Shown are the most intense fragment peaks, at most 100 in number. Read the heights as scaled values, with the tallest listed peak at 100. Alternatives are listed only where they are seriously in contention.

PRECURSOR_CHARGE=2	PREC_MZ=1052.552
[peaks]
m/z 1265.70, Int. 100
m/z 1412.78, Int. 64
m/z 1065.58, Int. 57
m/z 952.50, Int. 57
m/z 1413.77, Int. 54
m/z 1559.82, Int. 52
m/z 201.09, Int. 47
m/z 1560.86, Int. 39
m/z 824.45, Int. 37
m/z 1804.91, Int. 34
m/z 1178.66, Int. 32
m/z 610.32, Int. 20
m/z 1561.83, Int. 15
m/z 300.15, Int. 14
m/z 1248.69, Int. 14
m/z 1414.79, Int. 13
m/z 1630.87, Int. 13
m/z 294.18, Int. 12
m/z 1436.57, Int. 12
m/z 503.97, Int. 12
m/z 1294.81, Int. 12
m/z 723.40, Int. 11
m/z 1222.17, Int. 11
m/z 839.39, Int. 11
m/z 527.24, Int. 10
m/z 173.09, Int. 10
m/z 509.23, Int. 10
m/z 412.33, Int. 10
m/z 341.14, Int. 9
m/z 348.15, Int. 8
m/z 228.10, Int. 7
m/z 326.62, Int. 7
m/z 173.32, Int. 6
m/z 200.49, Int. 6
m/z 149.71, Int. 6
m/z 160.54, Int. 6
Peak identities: 294.18 (y2+) | 610.32 (y5+) | 723.40 (y6+) | 824.45 (y7+) | 952.50 (y8+) | 1065.58 (y9+) | 1178.66 (y10+) | 1265.70 (y11+) | 1412.78 (y12+) | 1559.82 (y13+) | 1630.87 (y14+) | 1804.91 (y16+) | 201.09 (b2+) | 300.15 (b3+) | 839.39 (b8+) | 1248.69 (y11-NH3+) | 527.24 (b6-H2O+) | 173.09 (a2+)
Best candidate: EAVSSAFFSLLQTLSTQFK
Probability: 99%
Molecular formula: C97H150N22O30
Explained intensity: 71%
Cleavages seen: 13 of 18
Precursor neutral mass: 2103.089 Da
Stretches of unproven order: E1-A2, S15-Q17, F18-K19

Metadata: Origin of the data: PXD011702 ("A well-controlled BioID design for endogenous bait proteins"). Taxon: Homo sapiens. Experimental condition: strain: HCT116; material: cells; treatment: doxorubicin and biotin; dose: doxorubicin 1 µM; biotin 50 µM; time: 24 h; medium: McCoy's 5A with dialyzed FBS; extract: streptavidin enrichment of biotinylated proteins. Digested with trypsin. The instrument was Q Exactive. The software merged each recognised isotope cluster into one peak at charge 1.